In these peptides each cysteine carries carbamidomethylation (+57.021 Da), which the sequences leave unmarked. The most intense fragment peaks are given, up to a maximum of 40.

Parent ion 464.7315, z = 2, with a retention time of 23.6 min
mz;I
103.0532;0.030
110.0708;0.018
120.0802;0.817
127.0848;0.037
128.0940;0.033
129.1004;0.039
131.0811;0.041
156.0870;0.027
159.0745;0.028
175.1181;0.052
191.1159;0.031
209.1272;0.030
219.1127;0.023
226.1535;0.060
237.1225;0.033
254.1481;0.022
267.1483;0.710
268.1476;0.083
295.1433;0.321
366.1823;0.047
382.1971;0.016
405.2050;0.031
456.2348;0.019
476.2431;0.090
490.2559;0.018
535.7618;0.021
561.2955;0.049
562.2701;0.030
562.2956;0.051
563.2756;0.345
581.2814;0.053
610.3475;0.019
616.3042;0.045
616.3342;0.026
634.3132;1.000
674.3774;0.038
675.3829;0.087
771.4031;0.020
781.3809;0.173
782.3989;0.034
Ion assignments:
  175.1181 y1 +R
  405.2050 y3 +TE
  476.2431 y4 +A
  563.2756 y5 +S
  634.3132 y6 +A
  781.3809 y7 +F
  295.1433 b2 +FF
  366.1823 b3 +A
  616.3042 y6-H2O
  267.1483 a2
  131.0811 internal-AS-CO
  159.0745 internal-AS
  191.1159 internal-FA-CO
  219.1127 internal-FA
  120.0802 F immonium
  268.1476 a2 iso1
Proposed sequence: FFASATER (confidence 99%)
Modifications: none
Monoisotopic mass: 927.4450 Da
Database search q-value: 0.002

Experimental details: Material from Vitis vinifera was analysed. Conditions of this sample: material: leaf apoplastic fluid; extract: apoplastic proteins, methanol/ammonium acetate precipitated, in-gel trypsin digest. Proteins were proteolysed with trypsin. Spectrometer: TripleTOF 6600.